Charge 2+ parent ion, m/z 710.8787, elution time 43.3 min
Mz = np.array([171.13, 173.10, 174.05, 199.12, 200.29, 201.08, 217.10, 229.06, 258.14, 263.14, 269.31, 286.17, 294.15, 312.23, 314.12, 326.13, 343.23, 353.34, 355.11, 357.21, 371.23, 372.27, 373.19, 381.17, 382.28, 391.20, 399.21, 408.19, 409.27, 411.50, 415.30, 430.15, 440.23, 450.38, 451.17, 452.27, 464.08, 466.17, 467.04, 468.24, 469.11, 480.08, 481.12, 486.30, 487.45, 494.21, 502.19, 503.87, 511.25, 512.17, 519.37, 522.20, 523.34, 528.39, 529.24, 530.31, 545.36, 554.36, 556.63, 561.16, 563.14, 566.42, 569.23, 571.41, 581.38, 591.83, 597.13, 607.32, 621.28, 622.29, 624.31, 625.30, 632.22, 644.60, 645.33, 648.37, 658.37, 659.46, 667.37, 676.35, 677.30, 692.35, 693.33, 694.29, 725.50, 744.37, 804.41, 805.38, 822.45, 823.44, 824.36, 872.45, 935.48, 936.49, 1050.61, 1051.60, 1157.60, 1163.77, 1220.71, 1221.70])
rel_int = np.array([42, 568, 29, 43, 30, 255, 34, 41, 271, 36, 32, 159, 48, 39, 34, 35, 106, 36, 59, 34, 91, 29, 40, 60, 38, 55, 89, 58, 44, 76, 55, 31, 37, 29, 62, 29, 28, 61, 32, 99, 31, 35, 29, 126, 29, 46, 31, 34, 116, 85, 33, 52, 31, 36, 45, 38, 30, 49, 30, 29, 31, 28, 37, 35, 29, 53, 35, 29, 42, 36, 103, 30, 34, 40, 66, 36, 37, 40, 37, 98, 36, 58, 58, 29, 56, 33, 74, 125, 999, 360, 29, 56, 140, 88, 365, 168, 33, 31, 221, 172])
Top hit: SIGIDIPTLCNFK, probability 99%
Chemical formula: C64H105N15O19S
Error: -0.2 ppm
Share of listed intensity explained: 61%
Cleavages seen: 9 of 12
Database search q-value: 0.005
Observed mass: 1419.743 Da
Stretches of unproven order: S1-I2, P7-T8, F12-K13
Matched peaks: y2 (294.15); y3 (408.19); y4 (511.25); y5 (624.31); y7 (822.45); y8 (935.48); y9 (1050.61); y11 (1220.71); b2 (201.08); b3 (258.14); b4 (371.23); b5 (486.30); y3-NH3 (391.20); y4-NH3 (494.21); y5-NH3 (607.32); y7-H2O (804.41); y7-NH3 (805.38); b5-H2O (468.24); b6-H2O (581.38); a2 (173.10); a4 (343.23); b4 13C (372.27); b5-H2O 13C (469.11); b5 13C (487.45); y5 13C (625.30); y7 13C (823.44); y8 13C (936.49); y9 13C (1051.60); y11 13C (1221.70)

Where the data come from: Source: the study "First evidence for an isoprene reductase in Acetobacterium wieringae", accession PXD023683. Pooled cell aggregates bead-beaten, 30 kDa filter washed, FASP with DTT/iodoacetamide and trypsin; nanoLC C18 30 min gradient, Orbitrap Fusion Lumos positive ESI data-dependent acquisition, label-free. Sample conditions: organism: enrichment culture (Acetobacterium wieringae and Comamonas sp.); material: cells; medium: H2/bicarbonate minimal medium; treatment: isoprene; time: 10 days. The protease here was trypsin. Peptides were fragmented with HCD and the spectra were recorded on Orbitrap Fusion Lumos. Fragment tolerance: 0.5 m/z.